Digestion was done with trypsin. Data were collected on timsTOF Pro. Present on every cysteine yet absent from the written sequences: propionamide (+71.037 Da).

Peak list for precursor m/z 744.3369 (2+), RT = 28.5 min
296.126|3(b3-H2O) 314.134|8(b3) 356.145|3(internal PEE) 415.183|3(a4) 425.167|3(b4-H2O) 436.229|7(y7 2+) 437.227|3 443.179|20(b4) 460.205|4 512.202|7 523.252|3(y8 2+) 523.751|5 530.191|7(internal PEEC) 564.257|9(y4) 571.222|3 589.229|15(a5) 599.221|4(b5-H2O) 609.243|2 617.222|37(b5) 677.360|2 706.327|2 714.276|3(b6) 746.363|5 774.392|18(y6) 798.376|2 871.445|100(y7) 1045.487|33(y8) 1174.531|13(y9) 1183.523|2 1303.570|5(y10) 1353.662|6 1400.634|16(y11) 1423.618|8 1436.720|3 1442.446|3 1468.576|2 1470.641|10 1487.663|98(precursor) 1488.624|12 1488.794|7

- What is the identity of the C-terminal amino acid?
  It is arginine (R).

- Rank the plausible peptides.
  1. SPEECPPLCSQR [0.99]

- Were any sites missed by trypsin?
  No.

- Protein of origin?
  Multiple epidermal growth factor-like domains protein 8 (MEGF8, Q7Z7M0), residues 942 to 953.